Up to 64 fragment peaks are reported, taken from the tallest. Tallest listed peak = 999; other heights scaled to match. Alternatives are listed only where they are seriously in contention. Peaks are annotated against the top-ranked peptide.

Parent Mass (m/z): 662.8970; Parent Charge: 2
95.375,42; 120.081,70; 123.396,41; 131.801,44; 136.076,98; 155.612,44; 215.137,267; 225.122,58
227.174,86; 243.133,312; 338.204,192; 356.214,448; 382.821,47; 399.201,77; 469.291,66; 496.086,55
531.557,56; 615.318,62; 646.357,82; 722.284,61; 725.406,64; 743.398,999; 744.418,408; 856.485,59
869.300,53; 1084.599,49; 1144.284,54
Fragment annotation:
120.08,immonium F
215.14,a2
225.12,b2-H2O
227.17,internal LL
243.13,b2
338.20,b3-H2O
356.21,b3
399.20,internal PPGF
469.29,b4
646.36,y6
725.41,y7-H2O
743.40,y7
856.49,y8
Assignment: ELLLIPPGFPTK (0.90)
Mods: none; Calculated mass: 1323.7802 Da; Source protein: SAGA complex subunit SGF29 (SGF29, P25554); Neutral mass: 1323.779 Da

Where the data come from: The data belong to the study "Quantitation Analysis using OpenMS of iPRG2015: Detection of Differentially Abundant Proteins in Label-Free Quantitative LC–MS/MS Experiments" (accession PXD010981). The sample analysed here came from Saccharomyces cerevisiae. Benchmark study testing how statistical analysis affects the detection of differentially abundant proteins in label-free LC-MS/MS. Four samples with a constant yeast tryptic digest background were spiked with six proteins at different known amounts, and each sample was analysed in three acquisitions. This project holds the OpenMS analysis exported to mzTab. Cleavage enzyme: trypsin. Setup: Q Exactive, HCD.